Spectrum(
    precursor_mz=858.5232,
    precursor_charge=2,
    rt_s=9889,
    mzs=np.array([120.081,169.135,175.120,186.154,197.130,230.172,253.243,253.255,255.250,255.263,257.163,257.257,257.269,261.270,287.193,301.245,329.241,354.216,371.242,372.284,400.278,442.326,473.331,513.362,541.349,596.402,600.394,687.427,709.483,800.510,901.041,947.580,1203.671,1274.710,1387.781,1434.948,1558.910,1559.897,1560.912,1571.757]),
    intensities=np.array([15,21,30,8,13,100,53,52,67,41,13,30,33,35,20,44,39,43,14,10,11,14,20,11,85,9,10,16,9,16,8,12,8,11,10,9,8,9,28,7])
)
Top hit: (tmt)-VIASSIFIDGIPVR
Confidence: 0.99
Lower-ranked matches: none
Modified residues: a TMT 6/10/11-plex tag on the N-terminus; Chemical formula: C77[13C]4H135N18[15N]O21; Theoretical neutral mass: 1715.0184 Da; Error: +7.8 ppm; From protein: C-type lectin domain-containing protein (MGAL_10B088056, A0A8B6CS95); Protein positions: 1235-1248; Protein's organism: Mytilus galloprovincialis; Neutral mass: 1715.032 Da
Explained peaks: 175.120 = y1, 371.242 = y3, 541.349 = y5, 1203.671 = y11, 1274.710 = y12, 329.241 = b1, 442.326 = b2, 513.362 = b3, 600.394 = b4, 687.427 = b5, 800.510 = b6, 947.580 = b7, 257.163 = y2-NH3, 354.216 = y3-NH3, 301.245 = a1, 120.081 = Imm-F, 230.172 = tag ion

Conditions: The sample originates from Mytilus galloprovincialis. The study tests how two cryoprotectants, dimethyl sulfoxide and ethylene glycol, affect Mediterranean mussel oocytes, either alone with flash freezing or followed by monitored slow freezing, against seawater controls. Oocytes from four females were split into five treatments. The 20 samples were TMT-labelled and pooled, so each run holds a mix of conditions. Recorded for this sample: material: oocytes; multiplexed conditions: seawater control, DMSO 1.5 M, ethylene glycol 1.5 M, each cryoprotectant with flash freezing or monitored slow freezing; fraction: 8. Digested with trypsin. The instrument in this experiment was LTQ Orbitrap Elite.